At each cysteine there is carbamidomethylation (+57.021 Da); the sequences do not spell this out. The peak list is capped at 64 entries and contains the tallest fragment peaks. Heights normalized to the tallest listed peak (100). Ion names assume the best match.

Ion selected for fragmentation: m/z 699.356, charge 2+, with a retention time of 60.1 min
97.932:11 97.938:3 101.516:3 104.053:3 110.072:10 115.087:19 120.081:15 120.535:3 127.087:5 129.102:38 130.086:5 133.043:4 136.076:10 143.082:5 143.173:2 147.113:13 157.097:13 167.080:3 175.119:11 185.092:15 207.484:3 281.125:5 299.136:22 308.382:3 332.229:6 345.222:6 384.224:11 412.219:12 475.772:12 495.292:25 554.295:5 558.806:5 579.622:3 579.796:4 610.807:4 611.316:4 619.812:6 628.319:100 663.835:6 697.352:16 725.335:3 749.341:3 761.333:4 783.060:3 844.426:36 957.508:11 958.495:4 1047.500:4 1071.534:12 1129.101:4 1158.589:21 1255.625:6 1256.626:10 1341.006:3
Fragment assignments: 147.113: y1+, 332.229: y3+, 495.292: y4+, 697.352: y6+, 844.426: y7+, 957.508: y8+, 1071.534: y9+, 1158.589: y10+, 579.796: y10++, 1255.625: y11+, 628.319: y11++, 663.835: y12++, 143.082: b2+, 554.295: b6+, 129.102: y1-H2O+, 130.086: y1-NH3+, 619.812: y11-NH3++, 115.087: a2+, 157.097: int PS-CO, 167.080: int PS-H2O, 185.092: int PS, 281.125: int PSN-H2O, 299.136: int PSN, 412.219: int PSNL, 120.081: imm. F, 136.076: imm. Y
Best candidate: AAPSNLFSDYGKK, 99%
PTMs: none; Formula: C63H96N16O20; Matched intensity: 75%; Bonds covered: 10 of 12; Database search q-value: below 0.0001; Source protein: Histidine kinase/HSP90-like ATPase domain-containing protein (NEMVEDRAFT_v1g181671, A7RT97); Position in protein: 409-421; Precursor neutral mass: 1396.697 Da; Order not fixed by the main ion series: S8-D9, G11-K12

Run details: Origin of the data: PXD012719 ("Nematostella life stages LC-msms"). The sample is from Nematostella vectensis. Digested with trypsin. Spectra from Q Exactive, fragmentation method HCD.